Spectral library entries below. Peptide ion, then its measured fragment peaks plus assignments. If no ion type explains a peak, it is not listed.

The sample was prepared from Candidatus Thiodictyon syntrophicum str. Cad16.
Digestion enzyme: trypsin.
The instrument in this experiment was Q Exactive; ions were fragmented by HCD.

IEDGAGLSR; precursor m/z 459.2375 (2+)
171.113,"9" <internal GL>
175.119,"8" <y1>
215.139,"65" <a2>
243.134,"30" <b2>
432.256,"24" <y4>
503.294,"9" <y5>
560.315,"69" <y6>
675.342,"100" <y7>
804.388,"46" <y8>
Confidence: 99%

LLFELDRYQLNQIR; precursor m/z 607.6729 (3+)
120.081,"17" <imm(F)>
175.119,"9" <y1>
199.180,"48" <a2>
227.175,"20" <b2>
249.123,"4" <internal FE-CO>
277.117,"4" <internal FE>
530.303,"5" <y4>
545.809,"15" <y8 2+>
603.321,"5" <y9 2+>
659.862,"37" <y10 2+>
715.874,"3" <y11-NH3 2+>
724.385,"38" <y11 2+>
797.919,"100" <y12 2+>
854.463,"6" <y13 2+>
854.963,"10" <y13 2+ 13C>
Confidence: 99%

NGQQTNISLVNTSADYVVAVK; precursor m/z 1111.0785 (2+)
147.112,"7" <y1>
172.071,"9" <b2>
212.103,"7" <internal QT-H2O>
216.098,"10" <internal TN>
230.113,"11" <internal QT>
246.181,"18" <y2>
283.103,"20" <b3-NH3>
300.130,"33" <b3>
317.218,"33" <y3>
411.161,"8" <b4-NH3>
416.286,"31" <y4>
428.189,"24" <b4>
511.226,"7" <b5-H2O>
512.208,"10" <b5-NH3>
515.354,"19" <y5>
529.235,"9" <b5>
625.264,"7" <b6-H2O>
643.281,"8" <b6>
678.418,"11" <y6>
739.335,"35" <b7-NH3>
756.362,"34" <b7>
793.450,"11" <y7>
938.468,"7" <b9-H2O>
951.514,"21" <y9>
1052.563,"18" <y10>
1149.579,"8" <y11-NH3>
1166.604,"62" <y11>
1265.674,"66" <y12>
1378.760,"30" <y13>
1465.789,"100" <y14>
1578.878,"21" <y15>
1675.889,"8" <y16-NH3>
1692.914,"23" <y16>
Confidence: 99%

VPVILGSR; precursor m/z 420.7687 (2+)
169.133,"63" <a2>
175.119,"8" <y1>
197.128,"67" <b2>
310.211,"9" <internal PVI>
319.172,"36" <y3>
371.234,"51" <y7 2+>
432.255,"48" <y4>
545.339,"100" <y5>
644.409,"72" <y6>
741.457,"35" <y7>
Confidence: 99%

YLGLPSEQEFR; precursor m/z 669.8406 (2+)
120.081,"3" <imm(F)>
136.076,"33" <imm(Y)>
143.118,"1" <internal LG-CO>
171.113,"1" <internal LG>
175.119,"2" <y1>
249.160,"39" <a2>
259.144,"1" <b2-H2O>
277.155,"32" <b2>
284.197,"2" <internal LGL>
322.187,"6" <y2>
334.176,"50" <b3>
419.266,"11" <a4>
446.712,"13" <y7 2+>
447.262,"2" <b4>
579.291,"2" <y4>
795.366,"5" <y6>
874.405,"2" <y7-H2O>
892.417,"100" <y7>
1062.524,"32" <y9>
Confidence: 99%

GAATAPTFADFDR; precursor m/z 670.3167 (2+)
129.066,"3" <b2>
155.081,"14" <internal AT-H2O>
173.092,"6" <internal AT>
175.119,"10" <y1>
200.103,"9" <b3>
226.119,"10" <internal AAT-H2O>
244.129,"2" <internal AAT>
283.140,"21" <b4-H2O>
301.150,"6" <b4>
344.193,"2" <a5>
354.177,"18" <b5-H2O>
372.187,"6" <b5>
437.215,"13" <y3>
484.727,"12" <y8 2+>
623.278,"3" <y5>
770.348,"10" <y6>
871.395,"10" <y7>
950.439,"6" <y8-H2O>
951.428,"2" <y8-NH3>
968.447,"100" <y8>
1039.486,"14" <y9>
1140.529,"6" <y10>
Confidence: 99%